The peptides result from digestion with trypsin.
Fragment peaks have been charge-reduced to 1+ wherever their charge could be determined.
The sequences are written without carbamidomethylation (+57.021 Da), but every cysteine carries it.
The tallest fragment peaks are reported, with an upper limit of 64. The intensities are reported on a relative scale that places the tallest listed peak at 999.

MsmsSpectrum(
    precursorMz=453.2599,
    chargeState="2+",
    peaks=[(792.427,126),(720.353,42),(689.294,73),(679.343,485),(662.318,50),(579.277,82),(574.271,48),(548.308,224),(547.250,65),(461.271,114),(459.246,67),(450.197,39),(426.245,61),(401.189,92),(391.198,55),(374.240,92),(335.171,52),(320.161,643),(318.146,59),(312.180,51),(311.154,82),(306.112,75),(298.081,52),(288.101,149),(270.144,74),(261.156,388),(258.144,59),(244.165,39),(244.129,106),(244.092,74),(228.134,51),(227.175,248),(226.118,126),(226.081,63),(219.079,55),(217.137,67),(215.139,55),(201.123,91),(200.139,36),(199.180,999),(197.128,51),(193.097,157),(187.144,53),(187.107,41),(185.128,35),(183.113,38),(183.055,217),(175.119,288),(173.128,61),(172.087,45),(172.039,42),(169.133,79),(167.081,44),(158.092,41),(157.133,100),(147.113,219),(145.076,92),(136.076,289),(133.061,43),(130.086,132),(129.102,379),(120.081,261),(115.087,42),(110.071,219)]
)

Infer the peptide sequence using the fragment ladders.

The precursor has m/z 453.2599 and charge 2+, which gives a neutral mass of 904.505 Da.

For the y series, read from the C-terminus and start from water plus a proton (19.018):
y1 147.113: +128.095 = K
y2 261.156: +114.043 = N
y3 374.240: +113.084 = L/I
y4 461.271: +87.031 = S
y5 548.308: +87.037 = S
y6 679.343: +131.035 = M
y7 792.427: +113.084 = L/I
MH+ - last y ion: 113.09 = L/I

matched_peptide = LLMSSLNK; calculated_mass = 904.505 Da. The steps do not tell L from I, so the letters chosen there are not shown by the ladders.

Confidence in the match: very high
Annotated peaks:
- y1-H2O, 129.102
- y1-NH3, 130.086
- y1, 147.113
- a2, 199.180
- b2, 227.175
- y2-NH3, 244.129
- y2, 261.156
- int. MSS-H2O, 288.101
- int. MSS, 306.112
- y3, 374.240
- y4, 461.271
- y5, 548.308
- y6-NH3, 662.318
- y6, 679.343
- y7, 792.427